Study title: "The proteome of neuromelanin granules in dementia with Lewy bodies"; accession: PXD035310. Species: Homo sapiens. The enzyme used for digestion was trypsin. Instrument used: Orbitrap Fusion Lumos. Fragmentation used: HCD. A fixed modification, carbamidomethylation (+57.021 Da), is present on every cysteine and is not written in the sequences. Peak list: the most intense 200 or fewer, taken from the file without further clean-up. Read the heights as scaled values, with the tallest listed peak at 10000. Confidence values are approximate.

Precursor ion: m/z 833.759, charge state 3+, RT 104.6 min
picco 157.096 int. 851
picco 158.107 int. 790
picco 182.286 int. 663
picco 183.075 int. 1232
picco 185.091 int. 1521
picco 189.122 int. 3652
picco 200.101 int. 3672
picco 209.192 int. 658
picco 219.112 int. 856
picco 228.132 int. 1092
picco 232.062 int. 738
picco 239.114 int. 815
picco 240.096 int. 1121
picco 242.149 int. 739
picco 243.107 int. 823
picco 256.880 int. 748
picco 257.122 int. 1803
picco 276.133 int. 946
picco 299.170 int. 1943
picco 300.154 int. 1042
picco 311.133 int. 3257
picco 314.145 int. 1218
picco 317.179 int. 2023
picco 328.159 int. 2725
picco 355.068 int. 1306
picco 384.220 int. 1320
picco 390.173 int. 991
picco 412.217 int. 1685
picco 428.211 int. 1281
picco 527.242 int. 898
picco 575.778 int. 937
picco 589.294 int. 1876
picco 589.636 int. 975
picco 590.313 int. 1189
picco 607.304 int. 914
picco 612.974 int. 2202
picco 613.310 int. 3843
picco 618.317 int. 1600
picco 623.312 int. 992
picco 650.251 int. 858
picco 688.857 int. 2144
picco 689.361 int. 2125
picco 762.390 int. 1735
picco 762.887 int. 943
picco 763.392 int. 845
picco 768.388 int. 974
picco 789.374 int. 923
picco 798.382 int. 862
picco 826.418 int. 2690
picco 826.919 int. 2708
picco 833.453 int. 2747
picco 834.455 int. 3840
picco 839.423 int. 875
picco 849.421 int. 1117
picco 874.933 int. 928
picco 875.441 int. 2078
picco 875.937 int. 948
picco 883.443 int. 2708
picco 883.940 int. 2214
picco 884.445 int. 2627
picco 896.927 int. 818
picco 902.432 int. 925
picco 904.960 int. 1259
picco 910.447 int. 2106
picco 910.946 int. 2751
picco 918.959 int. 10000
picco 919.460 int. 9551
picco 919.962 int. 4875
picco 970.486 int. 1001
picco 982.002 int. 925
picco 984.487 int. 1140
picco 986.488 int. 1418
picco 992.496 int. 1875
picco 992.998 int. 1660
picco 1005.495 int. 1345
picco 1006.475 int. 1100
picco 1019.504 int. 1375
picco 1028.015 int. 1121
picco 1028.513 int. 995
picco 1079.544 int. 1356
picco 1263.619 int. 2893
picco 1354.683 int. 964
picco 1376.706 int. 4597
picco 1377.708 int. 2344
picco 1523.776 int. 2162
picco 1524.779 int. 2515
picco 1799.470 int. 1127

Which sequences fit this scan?
SPNIDQLASHSLLFQNAFAQQAV (very strong)

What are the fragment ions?
189.122 is y(2); 317.179 is y(3); 185.091 is b(2); 412.217 is b(4); 527.242 is b(5); 768.388 is b(7); 839.423 is b(8); 575.778 is b(11)++; 1263.619 is b(12); 1376.706 is b(13); 688.857 is b(13)++; 1523.776 is b(14); 762.390 is b(14)++; 826.418 is b(15)++; 883.443 is b(16)++; 918.959 is b(17)++; 992.496 is b(18)++; 1028.015 is b(19)++; 299.170 is y(3)-H2O; 300.154 is y(3)-NH3; 428.211 is y(4)-NH3; 623.312 is b(12)-H2O++; 874.933 is b(16)-NH3++; 910.447 is b(17)-NH3++; 1019.504 is b(19)-NH3++; 157.096 is a(2); 384.220 is a(4); 200.101 is AQ internal; 219.112 is AF internal; 228.132 is NI internal; 242.149 is QL internal; 243.107 is QN internal; 257.122 is QQ internal; 276.133 is FQ internal; 314.145 is QNA internal; 328.159 is AQQ internal; 390.173 is FQN internal; 689.361 is b(13)++ 13C; 762.887 is b(14)++ 13C; 763.392 is b(14)++ 13C2; 826.919 is b(15)++ 13C; 883.940 is b(16)++ 13C; 884.445 is b(16)++ 13C2; 910.946 is b(17)-NH3++ 13C; 919.460 is b(17)++ 13C; 919.962 is b(17)++ 13C2; 992.998 is b(18)++ 13C; 1028.513 is b(19)++ 13C; 1377.708 is b(13) 13C; 1524.779 is b(14) 13C

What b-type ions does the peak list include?
b2, b4, b5, b7, b8, b11, b12, b13, b14, b15, b16, b17, b18 and b19.

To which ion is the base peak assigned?
m/z 918.959 is assigned as b(17)++, that is, the first 17 residues (SPNIDQLASHSLLFQNA), charge 2+.

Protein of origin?
Iduronate 2-sulfatase (IDS, P22304), residues 61 to 83.